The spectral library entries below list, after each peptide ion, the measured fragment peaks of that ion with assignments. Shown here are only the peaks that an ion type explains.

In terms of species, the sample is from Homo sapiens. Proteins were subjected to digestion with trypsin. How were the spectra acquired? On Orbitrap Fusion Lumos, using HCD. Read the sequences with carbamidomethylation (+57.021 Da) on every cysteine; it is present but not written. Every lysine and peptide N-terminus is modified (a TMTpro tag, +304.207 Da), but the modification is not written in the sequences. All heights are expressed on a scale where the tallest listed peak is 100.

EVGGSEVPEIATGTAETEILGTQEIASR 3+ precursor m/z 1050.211
175.119[5%] (y1)
227.102[15%] (PE internal)
262.151[5%] (y2)
333.188[12%] (y3)
340.187[12%] (PEI internal)
411.224[6%] (PEIA internal)
434.258[5%] (b1)
446.272[6%] (y4)
533.326[5%] (b2)
703.373[5%] (y6)
734.401[5%] (b5)
804.421[9%] (y7)
861.442[59%] (y8)
863.443[38%] (b6)
934.516[6%] (a7)
962.511[100%] (b7)
974.526[25%] (y9)
1087.610[16%] (y10)
1188.606[20%] (b9)
1216.652[10%] (y11)
1301.690[15%] (b10)
1317.699[14%] (y12)
1372.726[14%] (b11)
1446.742[16%] (y13)
1517.778[8%] (y14)
1618.826[5%] (y15)
1675.846[10%] (y16)
1776.893[7%] (y17)
Probability correct: 99%